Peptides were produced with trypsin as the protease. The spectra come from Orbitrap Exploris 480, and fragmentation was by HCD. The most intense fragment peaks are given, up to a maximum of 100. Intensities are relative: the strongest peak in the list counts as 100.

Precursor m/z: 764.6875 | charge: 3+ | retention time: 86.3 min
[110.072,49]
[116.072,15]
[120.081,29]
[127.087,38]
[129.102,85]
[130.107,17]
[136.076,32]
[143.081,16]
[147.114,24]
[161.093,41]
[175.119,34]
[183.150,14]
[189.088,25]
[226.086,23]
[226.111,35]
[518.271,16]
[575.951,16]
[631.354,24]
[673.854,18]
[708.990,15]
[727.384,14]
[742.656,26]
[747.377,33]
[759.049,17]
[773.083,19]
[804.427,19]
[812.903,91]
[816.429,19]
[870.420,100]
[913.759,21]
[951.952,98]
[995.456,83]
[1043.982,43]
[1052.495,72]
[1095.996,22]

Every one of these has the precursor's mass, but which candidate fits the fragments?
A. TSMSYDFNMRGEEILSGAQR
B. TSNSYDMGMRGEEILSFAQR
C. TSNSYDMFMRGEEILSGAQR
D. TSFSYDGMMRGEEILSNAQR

Select C (TSNSYDMFMRGEEILSGAQR). Match counts for b and y ions: 8 for A, 9 for B, 12 for C and 5 for D.

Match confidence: very high
Fragment annotation:
ion	m/z
y1	175.119
y5	518.271
y6	631.354
y12 2+	673.854
y13 2+	747.377
y14 2+	812.903
y15 2+	870.420
y16 2+	951.952
y18 2+	1052.495
y19 2+	1095.996
b2	189.088
b18 2+	995.456
y18-NH3 2+	1043.982
a2	161.093
imm(F)	120.081
imm(Y)	136.076